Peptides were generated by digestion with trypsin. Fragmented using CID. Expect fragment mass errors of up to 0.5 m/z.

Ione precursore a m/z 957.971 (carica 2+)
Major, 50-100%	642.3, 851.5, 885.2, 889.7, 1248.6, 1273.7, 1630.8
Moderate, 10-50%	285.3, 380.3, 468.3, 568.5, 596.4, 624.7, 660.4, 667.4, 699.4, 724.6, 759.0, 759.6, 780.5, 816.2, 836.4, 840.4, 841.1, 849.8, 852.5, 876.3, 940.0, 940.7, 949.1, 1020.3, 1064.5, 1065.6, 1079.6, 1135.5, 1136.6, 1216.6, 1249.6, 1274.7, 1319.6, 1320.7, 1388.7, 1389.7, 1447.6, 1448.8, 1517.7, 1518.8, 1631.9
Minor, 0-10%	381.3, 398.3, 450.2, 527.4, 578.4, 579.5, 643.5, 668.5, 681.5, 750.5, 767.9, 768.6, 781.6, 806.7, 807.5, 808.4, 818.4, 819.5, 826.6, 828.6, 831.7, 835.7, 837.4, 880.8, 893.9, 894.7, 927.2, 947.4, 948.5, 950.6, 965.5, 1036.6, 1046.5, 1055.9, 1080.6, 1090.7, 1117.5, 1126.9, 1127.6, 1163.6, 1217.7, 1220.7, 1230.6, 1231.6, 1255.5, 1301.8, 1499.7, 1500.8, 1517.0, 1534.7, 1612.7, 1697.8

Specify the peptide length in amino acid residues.
It contains 17 residues.

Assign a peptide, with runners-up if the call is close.
HFIEDGHEVALAQSYAK
Certainty: confident, 99%

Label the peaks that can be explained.
468.3  y4
596.4  y5
667.4  y6
780.5  y7
851.5  y8
950.6  y9
1079.6  y10
1216.6  y11
1273.7  y12
1388.7  y13
1517.7  y14
759.6  y14²⁺
1630.8  y15
816.2  y15²⁺
889.7  y16²⁺
285.3  b2
398.3  b3
527.4  b4
642.3  b5
699.4  b6
836.4  b7
965.5  b8
1064.5  b9
1135.5  b10
568.5  b10²⁺
1248.6  b11
1319.6  b12
660.4  b12²⁺
1447.6  b13
724.6  b13²⁺
1534.7  b14
767.9  b14²⁺
1697.8  b15
885.2  b16²⁺
450.2  y4-H2O
578.4  y5-H2O
1499.7  y14-H2O
380.3  b3-H2O
681.5  b6-H2O
818.4  b7-H2O
947.4  b8-H2O
1046.5  b9-H2O
1117.5  b10-H2O
1230.6  b11-H2O
808.4  a7
1220.7  a11
949.1  parent-H2O²⁺
643.5  b5 iso1
668.5  y6 iso1
781.6  y7 iso1
819.5  b7-H2O iso1
837.4  b7 iso1
852.5  y8 iso1
948.5  b8-H2O iso1
1065.6  b9 iso1
1080.6  y10 iso1
1136.6  b10 iso1
1217.7  y11 iso1
1231.6  b11-H2O iso1
1249.6  b11 iso1
1274.7  y12 iso1
1320.7  b12 iso1
1389.7  y13 iso1
1448.8  b13 iso1
1500.8  y14-H2O iso1
1518.8  y14 iso1
1631.9  y15 iso1